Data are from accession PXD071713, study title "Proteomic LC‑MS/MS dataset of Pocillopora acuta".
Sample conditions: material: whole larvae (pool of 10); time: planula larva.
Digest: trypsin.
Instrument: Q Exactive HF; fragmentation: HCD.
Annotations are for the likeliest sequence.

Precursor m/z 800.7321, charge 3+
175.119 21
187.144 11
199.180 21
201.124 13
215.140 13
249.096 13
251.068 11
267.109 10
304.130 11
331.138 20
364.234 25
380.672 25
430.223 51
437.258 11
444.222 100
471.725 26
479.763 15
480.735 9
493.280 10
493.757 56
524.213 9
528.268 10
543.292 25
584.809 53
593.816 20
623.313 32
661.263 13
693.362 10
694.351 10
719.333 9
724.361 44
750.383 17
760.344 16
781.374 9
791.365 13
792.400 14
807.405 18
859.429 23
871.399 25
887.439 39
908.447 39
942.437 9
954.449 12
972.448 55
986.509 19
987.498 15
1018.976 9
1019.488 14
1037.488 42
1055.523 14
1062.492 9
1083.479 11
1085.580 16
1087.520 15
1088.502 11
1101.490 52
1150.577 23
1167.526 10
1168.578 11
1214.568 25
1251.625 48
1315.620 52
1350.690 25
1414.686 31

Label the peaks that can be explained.
175.12  y(1)
187.14  int TL-28
199.18  a(2)
201.12  int VT
215.14  int TL
249.10  int HE-18
267.11  int HE
364.23  b(3)
437.26  y(3)
444.22  b(8)^2
493.28  b(4)
493.76  b(9)^2
543.29  b(10)^2
584.81  b(11)-18^2
593.82  b(11)^2
623.31  y(5)
693.36  b(6)
724.36  y(6)
750.38  b(7)
807.41  y(7)-64
871.40  y(7)
887.44  b(8)
908.45  y(8)-64
954.45  y(17)^2
972.45  y(8)
986.51  b(9)
1018.98  y(18)^2
1037.49  y(9)-64
1083.48  y(9)-18
1085.58  b(10)
1087.52  y(19)^2
1101.49  y(9)
1150.58  y(10)-64
1214.57  y(10)
1251.63  y(11)-64
1315.62  y(11)
1350.69  y(12)-64
1414.69  y(12)

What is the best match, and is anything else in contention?
* ILHEAEGHVVTLETM[+15.9949]TGEVYR, probability 99%

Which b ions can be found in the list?
b3, b4, b6, b7, b8, b9, b10 and b11.

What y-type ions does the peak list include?
y1, y3, y5, y6, y7, y8, y9, y10, y11, y12, y17, y18 and y19.

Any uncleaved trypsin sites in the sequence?
No missed sites.

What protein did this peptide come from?
Small nuclear ribonucleoprotein Sm D3 (pdam_00022583, A0A3M6TJS5, Pocillopora damicornis), residues 9 to 29 (other genes whose proteins hold it: 1).